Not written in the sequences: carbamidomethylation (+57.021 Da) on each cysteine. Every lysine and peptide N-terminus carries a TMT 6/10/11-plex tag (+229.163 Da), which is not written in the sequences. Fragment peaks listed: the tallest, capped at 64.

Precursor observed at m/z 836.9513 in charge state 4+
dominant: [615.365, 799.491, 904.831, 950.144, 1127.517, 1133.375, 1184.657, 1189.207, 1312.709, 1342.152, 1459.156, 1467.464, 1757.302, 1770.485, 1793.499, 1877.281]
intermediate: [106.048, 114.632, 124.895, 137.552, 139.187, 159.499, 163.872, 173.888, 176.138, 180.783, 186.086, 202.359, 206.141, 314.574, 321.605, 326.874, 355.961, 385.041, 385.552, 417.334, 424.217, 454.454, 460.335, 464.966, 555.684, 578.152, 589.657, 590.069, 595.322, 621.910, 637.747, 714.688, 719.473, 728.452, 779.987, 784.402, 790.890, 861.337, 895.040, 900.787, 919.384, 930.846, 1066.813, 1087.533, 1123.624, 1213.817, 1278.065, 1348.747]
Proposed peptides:
#1 GVTQLAIALSEEPEDHIQAAAAWALGQIGR (confidence 60%)
Peak annotations:
615.365,b4+
728.452,b5+
799.491,b6+
1184.657,y12+
1312.709,y13+

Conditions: This one is from Mytilus galloprovincialis. Sample details: run type: fraction series; material: gills; mixed conditions: control, solvent control (acetone) and TDCPP 10 µg/L at 7 and 28 days; extract: high pH reversed-phase peptide fraction; fraction: fraction 7. Digested with trypsin. The data come from LTQ Orbitrap Elite.